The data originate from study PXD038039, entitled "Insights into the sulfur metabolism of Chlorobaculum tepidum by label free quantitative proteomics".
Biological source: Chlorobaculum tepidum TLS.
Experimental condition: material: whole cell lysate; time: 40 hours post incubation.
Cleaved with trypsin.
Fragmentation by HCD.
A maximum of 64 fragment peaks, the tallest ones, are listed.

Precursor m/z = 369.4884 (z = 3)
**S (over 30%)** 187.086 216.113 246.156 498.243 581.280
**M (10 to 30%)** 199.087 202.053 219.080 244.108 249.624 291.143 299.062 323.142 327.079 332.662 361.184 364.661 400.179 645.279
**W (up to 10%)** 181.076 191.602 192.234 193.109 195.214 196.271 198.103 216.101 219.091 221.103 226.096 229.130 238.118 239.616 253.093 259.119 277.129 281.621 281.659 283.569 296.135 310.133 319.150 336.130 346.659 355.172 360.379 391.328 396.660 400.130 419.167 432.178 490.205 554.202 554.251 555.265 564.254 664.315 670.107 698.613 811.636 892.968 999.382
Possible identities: {"GWAM[+15.9949]M[+15.9949]HDAR": "99%"}
PTMs: oxidation on M4 and oxidation on M5
Monoisotopic mass: 1105.4433 Da
Mass error: +0.0 ppm
Bond coverage: 6 of 8
Measured neutral mass: 1105.443 Da
Order not fixed by the main ion series: G1-W2, A8-R9
Peak assignments:
- a2, 216.113
- internal AM[+15.9949], 219.080
- b2-H2O, 226.096
- y2-NH3, 229.130
- b2, 244.108
- y2, 246.156
- y4++, 249.624
- internal HD, 253.093
- y5-CH4SO++, 291.143
- y5++, 323.142
- y3, 361.184
- y6-CH4SO++, 364.661
- y6++, 396.660
- internal M[+15.9949]HD, 400.130
- y7-CH4SO++, 400.179
- y7++, 432.178
- y4, 498.243
- y5-CH4SO, 581.280
- y5, 645.279